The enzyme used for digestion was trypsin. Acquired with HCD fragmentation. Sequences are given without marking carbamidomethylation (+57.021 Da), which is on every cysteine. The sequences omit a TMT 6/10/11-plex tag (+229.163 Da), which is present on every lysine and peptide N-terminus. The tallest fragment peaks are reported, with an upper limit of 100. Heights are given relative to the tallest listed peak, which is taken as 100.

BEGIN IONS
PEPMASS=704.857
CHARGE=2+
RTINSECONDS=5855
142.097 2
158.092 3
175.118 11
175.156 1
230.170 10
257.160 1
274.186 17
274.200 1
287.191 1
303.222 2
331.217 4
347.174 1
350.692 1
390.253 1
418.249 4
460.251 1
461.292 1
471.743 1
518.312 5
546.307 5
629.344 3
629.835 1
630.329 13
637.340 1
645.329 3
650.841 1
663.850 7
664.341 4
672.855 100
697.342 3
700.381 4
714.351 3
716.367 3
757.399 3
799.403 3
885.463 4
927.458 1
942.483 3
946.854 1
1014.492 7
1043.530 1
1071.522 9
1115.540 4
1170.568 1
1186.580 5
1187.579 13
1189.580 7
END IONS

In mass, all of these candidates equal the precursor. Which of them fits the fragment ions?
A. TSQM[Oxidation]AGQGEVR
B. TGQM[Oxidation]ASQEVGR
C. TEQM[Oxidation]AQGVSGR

TSQM[Oxidation]AGQGEVR (A).

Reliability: 0.99
Ion assignments: [(175.12, "y1"), (274.19, "y2"), (460.25, "y4"), (645.33, "y6"), (716.37, "y7"), (331.22, "b1"), (418.25, "b2"), (546.31, "b3"), (158.09, "y1-NH3"), (257.16, "y2-NH3"), (799.40, "y8-CH4SO"), (927.46, "y9-CH4SO"), (1014.49, "y10-CH4SO"), (629.34, "b4-CH4SO"), (700.38, "b5-CH4SO"), (757.40, "b6-CH4SO"), (885.46, "b7-CH4SO"), (942.48, "b8-CH4SO"), (1071.52, "b9-CH4SO"), (303.22, "a1"), (390.25, "a2"), (518.31, "a3"), (672.86, "precursor-CH4SO²⁺"), (230.17, "intact tag")]